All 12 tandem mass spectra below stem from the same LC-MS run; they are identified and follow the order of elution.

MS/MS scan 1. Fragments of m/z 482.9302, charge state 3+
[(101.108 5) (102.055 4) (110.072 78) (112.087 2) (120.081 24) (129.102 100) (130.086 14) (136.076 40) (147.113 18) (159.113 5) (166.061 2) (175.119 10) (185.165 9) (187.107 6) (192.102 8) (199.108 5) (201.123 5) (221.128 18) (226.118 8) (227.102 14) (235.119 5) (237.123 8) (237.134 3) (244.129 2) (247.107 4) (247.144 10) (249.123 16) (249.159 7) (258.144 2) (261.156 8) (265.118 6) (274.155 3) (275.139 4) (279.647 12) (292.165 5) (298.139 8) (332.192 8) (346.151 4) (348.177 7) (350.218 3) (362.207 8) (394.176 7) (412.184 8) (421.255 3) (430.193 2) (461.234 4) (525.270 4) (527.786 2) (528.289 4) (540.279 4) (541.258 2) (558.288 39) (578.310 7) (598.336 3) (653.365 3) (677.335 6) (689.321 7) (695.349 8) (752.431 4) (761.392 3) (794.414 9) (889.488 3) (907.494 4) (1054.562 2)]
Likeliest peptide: KYTFLVHPEANK (very strong)
Modified residues: none; Formula: C68H103N17O18; Calculated mass: 1445.7667 Da; Observed mass: 1445.769 Da
Peak labels: 147.113 -> y1, 261.156 -> y2, 332.192 -> y3, 461.234 -> y4, 558.288 -> y5, 279.647 -> y5²⁺, 695.349 -> y6, 348.177 -> y6²⁺, 794.414 -> y7, 907.494 -> y8, 1054.562 -> y9, 527.786 -> y9²⁺, 578.310 -> y10²⁺, 292.165 -> b2, 540.279 -> b4, 653.365 -> b5, 752.431 -> b6, 889.488 -> b7, 129.102 -> y1-H2O, 130.086 -> y1-NH3, 244.129 -> y2-NH3, 541.258 -> y5-NH3, 677.335 -> y6-H2O, 274.155 -> b2-H2O, 275.139 -> b2-NH3, 101.108 -> a1, 199.108 -> internal-PE-CO, 221.128 -> internal-TF-CO, 227.102 -> internal-PE, 235.119 -> internal-HP, 237.123 -> internal-YT-CO, 237.134 -> internal-VH, 247.107 -> internal-YT-H2O, 249.123 -> internal-TF, 265.118 -> internal-YT, 298.139 -> internal-PEA, 350.218 -> internal-LVH, 362.207 -> internal-TFL, 394.176 -> internal-YTF-H2O, 412.184 -> internal-YTF, 525.270 -> internal-YTFL, 102.055 -> E immonium, 110.072 -> H immonium, 120.081 -> F immonium, 136.076 -> Y immonium

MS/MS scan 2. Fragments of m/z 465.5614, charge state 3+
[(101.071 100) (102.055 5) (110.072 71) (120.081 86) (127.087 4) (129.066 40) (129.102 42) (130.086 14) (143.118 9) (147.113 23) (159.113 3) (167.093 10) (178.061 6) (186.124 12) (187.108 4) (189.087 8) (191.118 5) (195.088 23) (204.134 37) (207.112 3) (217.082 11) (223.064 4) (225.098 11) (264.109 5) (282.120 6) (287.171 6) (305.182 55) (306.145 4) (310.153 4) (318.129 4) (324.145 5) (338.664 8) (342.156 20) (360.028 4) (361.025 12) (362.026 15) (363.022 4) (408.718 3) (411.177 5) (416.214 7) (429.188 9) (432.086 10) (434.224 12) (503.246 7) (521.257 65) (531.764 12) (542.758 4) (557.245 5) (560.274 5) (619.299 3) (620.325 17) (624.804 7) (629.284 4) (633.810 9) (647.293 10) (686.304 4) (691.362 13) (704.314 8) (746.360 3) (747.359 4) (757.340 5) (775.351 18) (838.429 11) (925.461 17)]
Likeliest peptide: GAFGHSFAVSETGK (very strong)
Modified residues: none; Formula: C62H91N17O20; Calculated mass: 1393.6626 Da; Observed mass: 1393.662 Da
Peak labels: 147.113 -> y1, 204.134 -> y2, 305.182 -> y3, 434.224 -> y4, 521.257 -> y5, 620.325 -> y6, 691.362 -> y7, 838.429 -> y8, 925.461 -> y9, 531.764 -> y10²⁺, 560.274 -> y11²⁺, 633.810 -> y12²⁺, 129.066 -> b2, 557.245 -> b6, 704.314 -> b7, 775.351 -> b8, 129.102 -> y1-H2O, 130.086 -> y1-NH3, 186.124 -> y2-H2O, 187.108 -> y2-NH3, 287.171 -> y3-H2O, 416.214 -> y4-H2O, 503.246 -> y5-H2O, 624.804 -> y12-H2O²⁺, 686.304 -> b7-H2O, 757.340 -> b8-H2O, 101.071 -> a2, 747.359 -> a8, 167.093 -> internal-GH-CO, 189.087 -> internal-SE-CO, 195.088 -> internal-GH, 217.082 -> internal-SE, 225.098 -> internal-HS, 264.109 -> internal-GHS-H2O, 282.120 -> internal-GHS, 306.145 -> internal-SFA, 318.129 -> internal-SET, 342.156 -> internal-FGH, 429.188 -> internal-FGHS, 102.055 -> E immonium, 110.072 -> H immonium, 120.081 -> F immonium

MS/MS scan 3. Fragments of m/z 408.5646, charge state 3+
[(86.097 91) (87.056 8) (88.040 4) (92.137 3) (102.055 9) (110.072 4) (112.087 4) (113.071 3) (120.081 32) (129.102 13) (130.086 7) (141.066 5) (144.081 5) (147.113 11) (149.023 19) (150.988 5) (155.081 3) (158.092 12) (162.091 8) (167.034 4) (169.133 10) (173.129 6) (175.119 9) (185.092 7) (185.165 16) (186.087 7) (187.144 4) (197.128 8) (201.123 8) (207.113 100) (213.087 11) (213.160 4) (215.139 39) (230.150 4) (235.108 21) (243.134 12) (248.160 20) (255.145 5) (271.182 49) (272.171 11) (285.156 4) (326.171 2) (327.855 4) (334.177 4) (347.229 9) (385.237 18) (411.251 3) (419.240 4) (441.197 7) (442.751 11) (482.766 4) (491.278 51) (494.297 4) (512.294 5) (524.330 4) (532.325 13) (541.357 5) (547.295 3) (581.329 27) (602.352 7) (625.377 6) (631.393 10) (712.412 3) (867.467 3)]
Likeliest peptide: LEPDLDLRPR (very strong)
Modified residues: none; Formula: C53H90N16O17; Calculated mass: 1222.6670 Da; Observed mass: 1222.672 Da
Peak labels: 175.119 -> y1, 272.171 -> y2, 541.357 -> y4, 271.182 -> y4²⁺, 385.237 -> y6²⁺, 442.751 -> y7²⁺, 491.278 -> y8²⁺, 327.855 -> y8³⁺, 243.134 -> b2, 158.092 -> y1-NH3, 255.145 -> y2-NH3, 411.251 -> y3-NH3, 524.330 -> y4-NH3, 867.467 -> y7-NH3, 482.766 -> y8-NH3²⁺, 215.139 -> a2, 185.092 -> internal-PD-CO, 213.087 -> internal-PD, 326.171 -> internal-PDL, 441.197 -> internal-PDLD, 86.097 -> L/I immonium, 88.040 -> D immonium, 102.055 -> E immonium, 112.087 -> R-NH3 immonium
Further peaks fit a co-eluting peptide: NAVLFPR/2 at m/z 408.74, with 186.087 -> b2, 285.156 -> b3, 419.240 -> y3, 532.325 -> y4, 631.393 -> y5

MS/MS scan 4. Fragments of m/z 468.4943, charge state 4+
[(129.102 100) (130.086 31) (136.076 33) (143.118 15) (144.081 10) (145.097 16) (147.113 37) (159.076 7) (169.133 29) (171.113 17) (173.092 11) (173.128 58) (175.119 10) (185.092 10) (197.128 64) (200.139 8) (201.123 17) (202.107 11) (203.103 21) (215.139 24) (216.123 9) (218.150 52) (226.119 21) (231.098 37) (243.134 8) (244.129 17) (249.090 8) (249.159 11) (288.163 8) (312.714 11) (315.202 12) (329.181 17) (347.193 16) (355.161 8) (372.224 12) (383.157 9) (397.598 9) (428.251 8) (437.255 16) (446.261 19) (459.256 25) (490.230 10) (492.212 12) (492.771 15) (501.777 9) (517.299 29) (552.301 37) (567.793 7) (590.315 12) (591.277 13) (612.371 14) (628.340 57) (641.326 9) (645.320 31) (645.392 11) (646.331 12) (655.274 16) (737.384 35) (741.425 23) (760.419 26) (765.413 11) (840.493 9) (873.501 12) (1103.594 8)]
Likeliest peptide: M(ox)TDKYITEIDKAVEAK (very strong)
Modified residues: oxidation on M1; Formula: C81H135N19O29S; Calculated mass: 1869.9394 Da; Observed mass: 1869.948 Da
Peak labels: 147.113 -> y1, 218.150 -> y2, 347.193 -> y3, 446.261 -> y4, 517.299 -> y5, 645.392 -> y6, 760.419 -> y7, 873.501 -> y8, 437.255 -> y8²⁺, 501.777 -> y9²⁺, 1103.594 -> y10, 552.301 -> y10²⁺, 249.090 -> b2, 492.212 -> b4, 655.274 -> b5, 129.102 -> y1-H2O, 130.086 -> y1-NH3, 200.139 -> y2-H2O, 201.123 -> y2-NH3, 329.181 -> y3-H2O, 428.251 -> y4-H2O, 492.771 -> y9-H2O²⁺, 185.092 -> b2-CH4SO, 591.277 -> b5-CH4SO, 136.076 -> Y immonium

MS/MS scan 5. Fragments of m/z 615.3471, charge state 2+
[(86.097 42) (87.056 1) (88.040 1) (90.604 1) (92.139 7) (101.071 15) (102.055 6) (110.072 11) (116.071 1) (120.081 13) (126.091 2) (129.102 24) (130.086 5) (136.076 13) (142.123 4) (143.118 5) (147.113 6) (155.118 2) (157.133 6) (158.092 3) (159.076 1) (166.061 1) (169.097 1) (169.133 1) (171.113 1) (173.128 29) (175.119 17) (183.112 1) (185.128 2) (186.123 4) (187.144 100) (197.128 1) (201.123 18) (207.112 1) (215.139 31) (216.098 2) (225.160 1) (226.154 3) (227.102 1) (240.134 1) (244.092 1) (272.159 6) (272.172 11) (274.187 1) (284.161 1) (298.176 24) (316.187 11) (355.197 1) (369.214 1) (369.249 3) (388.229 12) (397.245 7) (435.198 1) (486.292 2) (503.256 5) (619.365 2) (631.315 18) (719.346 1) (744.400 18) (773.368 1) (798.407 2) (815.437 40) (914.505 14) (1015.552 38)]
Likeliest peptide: TITVAIQDNVR (very strong)
Modified residues: none; Formula: C52H92N16O18; Calculated mass: 1228.6776 Da; Observed mass: 1228.680 Da
Peak labels: 175.119 -> y1, 274.187 -> y2, 388.229 -> y3, 503.256 -> y4, 631.315 -> y5, 744.400 -> y6, 815.437 -> y7, 914.505 -> y8, 1015.552 -> y9, 215.139 -> b2, 316.187 -> b3, 486.292 -> b5, 158.092 -> y1-NH3, 798.407 -> y7-NH3, 197.128 -> b2-H2O, 298.176 -> b3-H2O, 397.245 -> b4-H2O, 187.144 -> a2, 143.118 -> internal-VA-CO, 157.133 -> internal-AI-CO, 171.113 -> internal-VA, 173.128 -> internal-TV-CO, 183.112 -> internal-TV-H2O, 185.128 -> internal-AI, 201.123 -> internal-TV, 216.098 -> internal-QD-CO, 244.092 -> internal-QD, 272.159 -> internal-TVA, 86.097 -> L/I immonium, 87.056 -> N immonium, 88.040 -> D immonium, 101.071 -> Q immonium

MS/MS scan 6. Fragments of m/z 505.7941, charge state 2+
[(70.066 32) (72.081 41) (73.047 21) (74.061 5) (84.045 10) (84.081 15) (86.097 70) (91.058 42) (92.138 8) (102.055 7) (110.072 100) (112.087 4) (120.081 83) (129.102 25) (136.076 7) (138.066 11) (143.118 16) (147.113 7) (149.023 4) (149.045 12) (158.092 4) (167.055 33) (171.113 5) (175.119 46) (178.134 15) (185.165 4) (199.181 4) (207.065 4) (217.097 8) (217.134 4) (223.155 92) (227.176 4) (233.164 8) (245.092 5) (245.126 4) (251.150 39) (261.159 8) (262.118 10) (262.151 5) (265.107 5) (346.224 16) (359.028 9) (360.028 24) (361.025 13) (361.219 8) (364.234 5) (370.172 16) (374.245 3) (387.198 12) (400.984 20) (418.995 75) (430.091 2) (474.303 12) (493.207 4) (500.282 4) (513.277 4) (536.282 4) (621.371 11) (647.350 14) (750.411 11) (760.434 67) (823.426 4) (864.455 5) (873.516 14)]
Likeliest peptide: HILFIPDR (very strong)
Modified residues: none; Formula: C48H75N13O11; Calculated mass: 1009.5709 Da; Observed mass: 1009.574 Da
Peak labels: 175.119 -> y1, 387.198 -> y3, 500.282 -> y4, 647.350 -> y5, 760.434 -> y6, 873.516 -> y7, 251.150 -> b2, 364.234 -> b3, 361.219 -> b6²⁺, 158.092 -> y1-NH3, 370.172 -> y3-NH3, 346.224 -> b3-H2O, 223.155 -> a2, 199.181 -> internal-IL-CO, 227.176 -> internal-IL, 233.164 -> internal-LF-CO, 261.159 -> internal-LF, 374.245 -> internal-ILF, 70.066 -> P immonium, 86.097 -> L/I immonium, 110.072 -> H immonium, 112.087 -> R-NH3 immonium, 120.081 -> F immonium
Further peaks fit a co-eluting peptide: FNEFIVSR/2 at m/z 506.27, with 262.118 -> b2, 262.151 -> y2, 474.303 -> y4, 621.371 -> y5, 750.411 -> y6, 864.455 -> y7

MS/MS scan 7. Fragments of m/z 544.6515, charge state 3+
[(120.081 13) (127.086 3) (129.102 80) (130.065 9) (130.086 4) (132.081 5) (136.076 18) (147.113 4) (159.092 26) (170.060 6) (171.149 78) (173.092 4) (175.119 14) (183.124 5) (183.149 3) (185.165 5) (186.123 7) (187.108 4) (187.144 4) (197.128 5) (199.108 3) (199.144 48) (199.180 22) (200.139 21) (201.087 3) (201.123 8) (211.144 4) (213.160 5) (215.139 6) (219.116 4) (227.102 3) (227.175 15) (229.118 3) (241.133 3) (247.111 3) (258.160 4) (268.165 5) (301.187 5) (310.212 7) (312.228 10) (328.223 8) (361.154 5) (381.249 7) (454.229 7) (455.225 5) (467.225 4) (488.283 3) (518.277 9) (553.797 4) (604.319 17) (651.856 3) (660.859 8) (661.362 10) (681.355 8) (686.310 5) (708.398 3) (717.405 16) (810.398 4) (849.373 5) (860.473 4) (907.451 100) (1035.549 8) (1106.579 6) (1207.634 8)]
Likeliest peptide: VVLLTAKPETIYER (very strong)
Modified residues: none; Formula: C75H126N18O22; Calculated mass: 1630.9294 Da; Observed mass: 1630.933 Da
Peak labels: 175.119 -> y1, 467.225 -> y3, 681.355 -> y5, 810.398 -> y6, 907.451 -> y7, 454.229 -> y7²⁺, 1035.549 -> y8, 518.277 -> y8²⁺, 1106.579 -> y9, 553.797 -> y9²⁺, 1207.634 -> y10, 604.319 -> y10²⁺, 660.859 -> y11²⁺, 717.405 -> y12²⁺, 199.144 -> b2, 312.228 -> b3, 651.856 -> y11-H2O²⁺, 708.398 -> y12-H2O²⁺, 171.149 -> a2, 173.092 -> internal-TA, 185.165 -> internal-VL-CO, 187.144 -> internal-LT-CO, 197.128 -> internal-LT-H2O, 199.108 -> internal-PE-CO, 199.180 -> internal-LL-CO, 200.139 -> internal-AK, 213.160 -> internal-VL, 215.139 -> internal-LT, 227.102 -> internal-PE, 227.175 -> internal-LL, 301.187 -> internal-TAK, 310.212 -> internal-LLT-H2O, 328.223 -> internal-LLT, 136.076 -> Y immonium, 661.362 -> y11²⁺ isotope

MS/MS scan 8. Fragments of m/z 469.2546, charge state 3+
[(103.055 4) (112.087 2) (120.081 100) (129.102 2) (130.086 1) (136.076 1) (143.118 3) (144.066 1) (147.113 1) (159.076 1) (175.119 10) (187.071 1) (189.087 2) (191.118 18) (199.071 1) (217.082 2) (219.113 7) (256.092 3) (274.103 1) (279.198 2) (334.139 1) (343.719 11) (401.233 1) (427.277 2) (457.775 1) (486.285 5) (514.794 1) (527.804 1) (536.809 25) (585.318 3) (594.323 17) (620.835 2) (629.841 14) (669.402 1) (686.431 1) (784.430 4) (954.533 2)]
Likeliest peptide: FADTGIDELLRR (very strong)
Modified residues: none; Formula: C61H100N18O20; Calculated mass: 1404.7361 Da; Observed mass: 1404.742 Da
Peak labels: 175.119 -> y1, 279.198 -> y4²⁺, 686.431 -> y5, 343.719 -> y5²⁺, 401.233 -> y6²⁺, 457.775 -> y7²⁺, 486.285 -> y8²⁺, 536.809 -> y9²⁺, 594.323 -> y10²⁺, 629.841 -> y11²⁺, 219.113 -> b2, 334.139 -> b3, 427.277 -> y3-NH3, 669.402 -> y5-NH3, 784.430 -> y6-NH3, 954.533 -> y8-NH3, 527.804 -> y9-H2O²⁺, 585.318 -> y10-H2O²⁺, 620.835 -> y11-H2O²⁺, 191.118 -> a2, 159.076 -> internal-TG, 187.071 -> internal-AD, 189.087 -> internal-DT-CO, 199.071 -> internal-DT-H2O, 217.082 -> internal-DT, 256.092 -> internal-DTG-H2O, 274.103 -> internal-DTG, 112.087 -> R-NH3 immonium, 120.081 -> F immonium

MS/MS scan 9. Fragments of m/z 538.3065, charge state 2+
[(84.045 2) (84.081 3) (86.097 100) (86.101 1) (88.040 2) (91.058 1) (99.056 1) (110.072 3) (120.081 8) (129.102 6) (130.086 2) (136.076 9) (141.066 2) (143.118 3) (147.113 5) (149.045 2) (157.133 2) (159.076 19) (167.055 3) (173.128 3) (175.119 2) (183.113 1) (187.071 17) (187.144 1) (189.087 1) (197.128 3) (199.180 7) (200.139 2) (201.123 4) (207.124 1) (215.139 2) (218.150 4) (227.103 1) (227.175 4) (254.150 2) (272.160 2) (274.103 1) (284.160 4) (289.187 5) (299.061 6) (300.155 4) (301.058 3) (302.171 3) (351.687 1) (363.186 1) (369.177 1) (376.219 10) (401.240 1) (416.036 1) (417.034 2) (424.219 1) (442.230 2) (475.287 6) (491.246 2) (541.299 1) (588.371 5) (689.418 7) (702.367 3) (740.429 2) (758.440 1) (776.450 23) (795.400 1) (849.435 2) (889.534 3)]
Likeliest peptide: DAISTLVSAAK (very strong)
Modified residues: none; Formula: C46H82N12O17; Calculated mass: 1074.5921 Da; Observed mass: 1074.598 Da
Peak labels: 147.113 -> y1, 218.150 -> y2, 289.187 -> y3, 376.219 -> y4, 475.287 -> y5, 588.371 -> y6, 689.418 -> y7, 776.450 -> y8, 889.534 -> y9, 187.071 -> b2, 300.155 -> b3, 129.102 -> y1-H2O, 130.086 -> y1-NH3, 200.139 -> y2-H2O, 201.123 -> y2-NH3, 758.440 -> y8-H2O, 369.177 -> b4-H2O, 88.040 -> a1, 159.076 -> a2, 272.160 -> a3, 187.144 -> internal-TL-CO, 189.087 -> internal-ST, 197.128 -> internal-TL-H2O, 215.139 -> internal-TL, 284.160 -> internal-IST-H2O, 302.171 -> internal-IST, 401.240 -> internal-STLV, 84.081 -> K-NH3 immonium, 86.097 -> L/I immonium

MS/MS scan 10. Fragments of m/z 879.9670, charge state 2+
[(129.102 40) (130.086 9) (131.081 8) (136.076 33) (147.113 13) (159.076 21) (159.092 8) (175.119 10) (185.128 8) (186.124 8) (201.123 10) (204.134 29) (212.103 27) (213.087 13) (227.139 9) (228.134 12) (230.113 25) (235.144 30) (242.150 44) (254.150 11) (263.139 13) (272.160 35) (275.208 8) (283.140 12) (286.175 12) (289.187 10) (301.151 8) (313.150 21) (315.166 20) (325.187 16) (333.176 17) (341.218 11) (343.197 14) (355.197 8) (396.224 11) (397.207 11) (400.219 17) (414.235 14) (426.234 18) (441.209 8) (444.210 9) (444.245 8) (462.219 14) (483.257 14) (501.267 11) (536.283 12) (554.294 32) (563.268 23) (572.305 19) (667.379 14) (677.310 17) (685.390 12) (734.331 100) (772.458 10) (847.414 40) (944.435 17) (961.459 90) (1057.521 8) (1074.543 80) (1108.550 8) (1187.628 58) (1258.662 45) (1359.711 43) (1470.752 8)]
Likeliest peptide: SAIQTALINIGNTEEGK (very strong)
Modified residues: none; Formula: C74H127N21O28; Calculated mass: 1757.9159 Da; Observed mass: 1757.919 Da
Peak labels: 147.113 -> y1, 204.134 -> y2, 333.176 -> y3, 462.219 -> y4, 563.268 -> y5, 677.310 -> y6, 734.331 -> y7, 847.414 -> y8, 961.459 -> y9, 1074.543 -> y10, 1187.628 -> y11, 1258.662 -> y12, 1359.711 -> y13, 159.076 -> b2, 272.160 -> b3, 400.219 -> b4, 501.267 -> b5, 572.305 -> b6, 685.390 -> b7, 129.102 -> y1-H2O, 130.086 -> y1-NH3, 186.124 -> y2-H2O, 315.166 -> y3-H2O, 444.210 -> y4-H2O, 944.435 -> y9-NH3, 1057.521 -> y10-NH3, 1470.752 -> y14-NH3, 254.150 -> b3-H2O, 483.257 -> b5-H2O, 554.294 -> b6-H2O, 667.379 -> b7-H2O, 131.081 -> a2, 185.128 -> internal-AI, 212.103 -> internal-QT-H2O, 228.134 -> internal-IN, 230.113 -> internal-QT, 242.150 -> internal-IQ, 283.140 -> internal-QTA-H2O, 286.175 -> internal-TAL, 301.151 -> internal-QTA, 325.187 -> internal-IQT-H2O, 341.218 -> internal-LIN, 343.197 -> internal-IQT, 414.235 -> internal-AIQT

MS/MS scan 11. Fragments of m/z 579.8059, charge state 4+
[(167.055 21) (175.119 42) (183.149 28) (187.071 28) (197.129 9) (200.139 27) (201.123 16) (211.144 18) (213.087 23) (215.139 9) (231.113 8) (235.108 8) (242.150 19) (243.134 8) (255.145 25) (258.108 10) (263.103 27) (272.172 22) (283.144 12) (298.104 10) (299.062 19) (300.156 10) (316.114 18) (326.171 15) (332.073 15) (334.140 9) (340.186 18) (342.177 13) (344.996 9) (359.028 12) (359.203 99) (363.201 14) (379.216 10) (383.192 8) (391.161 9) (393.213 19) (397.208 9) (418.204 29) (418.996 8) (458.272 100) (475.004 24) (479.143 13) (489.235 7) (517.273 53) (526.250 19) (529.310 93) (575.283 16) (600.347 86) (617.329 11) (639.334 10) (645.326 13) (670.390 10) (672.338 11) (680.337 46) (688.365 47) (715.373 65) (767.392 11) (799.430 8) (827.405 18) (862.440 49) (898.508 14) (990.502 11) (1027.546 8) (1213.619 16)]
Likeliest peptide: AKYPDLPIEGELQFDAAVSPR (very strong)
Modified residues: none; Formula: C105H162N26O33; Calculated mass: 2315.1798 Da; Observed mass: 2315.194 Da
Peak labels: 175.119 -> y1, 272.172 -> y2, 359.203 -> y3, 458.272 -> y4, 529.310 -> y5, 600.347 -> y6, 715.373 -> y7, 862.440 -> y8, 990.502 -> y9, 645.326 -> y12²⁺, 200.139 -> b2, 363.201 -> b3, 575.283 -> b5, 688.365 -> b6, 393.213 -> b7²⁺, 898.508 -> b8, 1027.546 -> b9, 1213.619 -> b11, 255.145 -> y2-NH3, 342.177 -> y3-NH3, 183.149 -> internal-LP-CO, 187.071 -> internal-EG, 211.144 -> internal-LP, 213.087 -> internal-PD, 215.139 -> internal-IE-CO, 235.108 -> internal-FD-CO, 242.150 -> internal-LQ, 243.134 -> internal-IE, 258.108 -> internal-DAA, 263.103 -> internal-FD, 298.104 -> internal-EGE-H2O, 300.156 -> internal-IEG, 316.114 -> internal-EGE, 326.171 -> internal-PDL, 334.140 -> internal-FDA, 340.186 -> internal-PIE, 391.161 -> internal-QFD, 397.208 -> internal-PIEG, 489.235 -> internal-YPDL, 526.250 -> internal-PIEGE, 639.334 -> internal-PIEGEL

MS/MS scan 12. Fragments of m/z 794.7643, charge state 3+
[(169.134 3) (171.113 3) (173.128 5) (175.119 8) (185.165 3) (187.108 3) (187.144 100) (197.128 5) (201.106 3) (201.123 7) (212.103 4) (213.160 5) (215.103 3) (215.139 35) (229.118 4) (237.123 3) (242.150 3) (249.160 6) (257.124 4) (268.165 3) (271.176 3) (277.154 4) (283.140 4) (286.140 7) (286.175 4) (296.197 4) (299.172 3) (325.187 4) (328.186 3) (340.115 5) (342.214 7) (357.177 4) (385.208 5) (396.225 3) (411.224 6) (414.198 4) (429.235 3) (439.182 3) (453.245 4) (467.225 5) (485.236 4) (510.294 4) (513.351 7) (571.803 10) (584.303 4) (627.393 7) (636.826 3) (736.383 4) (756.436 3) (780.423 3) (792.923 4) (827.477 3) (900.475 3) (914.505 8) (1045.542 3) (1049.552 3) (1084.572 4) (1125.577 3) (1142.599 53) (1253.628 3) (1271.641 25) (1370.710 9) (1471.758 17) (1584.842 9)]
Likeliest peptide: TIAGAGLDVLTVEPMSAENPLKR (very strong)
Modified residues: none; Formula: C103H176N28O34S; Calculated mass: 2381.2624 Da; Observed mass: 2381.271 Da
Peak labels: 175.119 -> y1, 513.351 -> y4, 627.393 -> y5, 756.436 -> y6, 827.477 -> y7, 914.505 -> y8, 1045.542 -> y9, 1142.599 -> y10, 571.803 -> y10²⁺, 1271.641 -> y11, 1370.710 -> y12, 1471.758 -> y13, 736.383 -> y13²⁺, 1584.842 -> y14, 792.923 -> y14²⁺, 1084.572 -> y21²⁺, 215.139 -> b2, 286.175 -> b3, 1125.577 -> y10-NH3, 1253.628 -> y11-H2O, 197.128 -> b2-H2O, 268.165 -> b3-H2O, 325.187 -> b4-H2O, 396.225 -> b5-H2O, 453.245 -> b6-H2O, 780.423 -> b9-H2O, 187.144 -> a2, 171.113 -> internal-GL, 173.128 -> internal-TV-CO, 185.165 -> internal-VL-CO, 187.108 -> internal-DV-CO, 201.123 -> internal-TV, 212.103 -> internal-NP, 213.160 -> internal-VL, 215.103 -> internal-DV, 229.118 -> internal-LD, 242.150 -> internal-IAG, 257.124 -> internal-AGAG, 286.140 -> internal-GLD, 299.172 -> internal-GAGL, 328.186 -> internal-LDV, 357.177 -> internal-AGLD, 385.208 -> internal-GLDV, 429.235 -> internal-DVLT

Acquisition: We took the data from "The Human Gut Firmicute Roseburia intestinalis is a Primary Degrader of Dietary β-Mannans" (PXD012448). The sample was taken from Roseburia intestinalis L1-82. Proteins were subjected to digestion with trypsin. Acquisition details: instrument Q Exactive, fragmentation HCD.